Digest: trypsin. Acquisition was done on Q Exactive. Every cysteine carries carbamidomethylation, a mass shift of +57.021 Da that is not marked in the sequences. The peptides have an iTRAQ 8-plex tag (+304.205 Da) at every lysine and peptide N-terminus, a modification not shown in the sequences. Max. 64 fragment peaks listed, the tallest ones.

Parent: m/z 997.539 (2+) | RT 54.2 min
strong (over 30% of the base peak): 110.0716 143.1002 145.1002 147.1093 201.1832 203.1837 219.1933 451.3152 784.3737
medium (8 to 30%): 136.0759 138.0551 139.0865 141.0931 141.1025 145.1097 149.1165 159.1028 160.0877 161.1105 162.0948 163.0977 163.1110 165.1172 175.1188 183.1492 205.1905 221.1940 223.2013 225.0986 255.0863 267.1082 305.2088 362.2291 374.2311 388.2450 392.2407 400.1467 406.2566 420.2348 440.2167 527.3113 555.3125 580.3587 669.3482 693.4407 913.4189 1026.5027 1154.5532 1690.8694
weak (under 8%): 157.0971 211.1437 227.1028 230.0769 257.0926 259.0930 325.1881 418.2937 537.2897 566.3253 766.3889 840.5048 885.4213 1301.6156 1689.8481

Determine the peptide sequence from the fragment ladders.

For the precursor at m/z 997.539 in charge state 2+, the neutral mass is 1993.063 Da.

y ladder (C-terminus first), start = water + proton (19.018):
y1 451.3152: +432.2974 = K(+304.21)
y2 580.3587: +129.0435 = E
y3 693.4407: +113.0820 = L/I
y4 840.5048: +147.0641 = F
Interval from the last y ion to the full peptide (MH+): 1153.57 = a gap, not read here

b series (read from the N-terminus; start 1.007, a proton):
b1 392.2407: +391.2334 = S with the terminal +304.21
b2 555.3125: +163.0718 = Y
b3 669.3482: +114.0357 = N
b4 784.3737: +115.0255 = D
b5 913.4189: +129.0452 = E
b6 1026.5027: +113.0838 = L/I
b7 1154.5532: +128.0505 = Q
b8 1301.6156: +147.0624 = F
Subtract the last b ion from the whole peptide (MH+, less water): 674.44 = a gap, not read here

Record: peptide SYNDELQFLEK, matched; mass 1993.062 Da, calculated. The mass differences alone cannot distinguish L from I.

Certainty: 99%
Assignments:
* 451.3152 = y1
* 784.3737 = b4
* 913.4189 = b5
* 392.2407 = b1
* 305.2088 = cleaved tag
* 136.0759 = imm(Y)
* 1154.5532 = b7
* 1026.5027 = b6
* 580.3587 = y2
* 669.3482 = b3
* 693.4407 = y3
* 527.3113 = a2
* 555.3125 = b2
* 537.2897 = b2-H2O
* 885.4213 = a5
* 840.5048 = y4
* 1301.6156 = b8